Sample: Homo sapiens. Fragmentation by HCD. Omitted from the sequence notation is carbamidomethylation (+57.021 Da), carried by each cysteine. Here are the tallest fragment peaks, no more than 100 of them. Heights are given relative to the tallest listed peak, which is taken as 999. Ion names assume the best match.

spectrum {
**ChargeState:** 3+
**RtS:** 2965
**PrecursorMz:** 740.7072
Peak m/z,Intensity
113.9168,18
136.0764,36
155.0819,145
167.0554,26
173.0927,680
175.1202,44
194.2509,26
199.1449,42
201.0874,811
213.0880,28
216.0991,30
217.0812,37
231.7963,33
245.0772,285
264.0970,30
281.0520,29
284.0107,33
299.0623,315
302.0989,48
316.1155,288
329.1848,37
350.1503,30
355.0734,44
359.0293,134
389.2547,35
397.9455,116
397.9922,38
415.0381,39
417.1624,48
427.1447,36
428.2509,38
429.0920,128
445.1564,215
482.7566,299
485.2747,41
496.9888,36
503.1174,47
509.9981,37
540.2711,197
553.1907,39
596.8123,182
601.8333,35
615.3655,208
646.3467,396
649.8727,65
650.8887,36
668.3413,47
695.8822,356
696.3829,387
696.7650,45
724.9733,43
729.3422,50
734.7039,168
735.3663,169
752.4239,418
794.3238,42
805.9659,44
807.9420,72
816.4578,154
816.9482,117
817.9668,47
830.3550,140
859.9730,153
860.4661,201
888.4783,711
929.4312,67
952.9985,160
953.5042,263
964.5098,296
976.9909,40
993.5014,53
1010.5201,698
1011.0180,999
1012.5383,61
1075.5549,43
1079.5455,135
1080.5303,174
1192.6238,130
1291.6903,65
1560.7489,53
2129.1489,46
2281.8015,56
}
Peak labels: 173.0927 a2 | 175.1202 y1 | 199.1449 internal VV | 201.0874 b2 | 213.0880 internal DP | 216.0991 internal SQ | 217.0812 internal ED-CO | 245.0772 internal ED | 302.0989 internal DEG | 316.1155 b3 | 329.1848 internal SQL | 350.1503 internal PDH | 417.1624 a4 | 427.1447 b4-H2O | 428.2509 internal SQLV | 445.1564 b4 | 482.7566 y8^2 | 540.2711 y9^2 | 596.8123 y10^2 | 615.3655 y5 | 646.3467 y11^2 | 695.8822 y12^2 | 696.3829 y12^2 13C | 734.7039 p-H2O^3 | 752.4239 y6 | 807.9420 y14-NH3^2 | 816.4578 y14^2 | 830.3550 b8 | 859.9730 y15^2 | 888.4783 y16^2 | 929.4312 b9 | 952.9985 y17^2 | 953.5042 y17^2 13C | 964.5098 y8 | 1010.5201 y18^2 | 1011.0180 y18^2 13C | 1079.5455 y9 | 1192.6238 y10 | 1291.6903 y11
Likeliest peptide: AEDEGSQLVVLDPDHPLMVR (confidence 99%)
Modifications: none
Bonds covered: 13 of 19
Protein: Coiled-coil domain-containing protein 40 (CCDC40, Q4G0X9)
Species: Homo sapiens
Observed mass: 2219.100 Da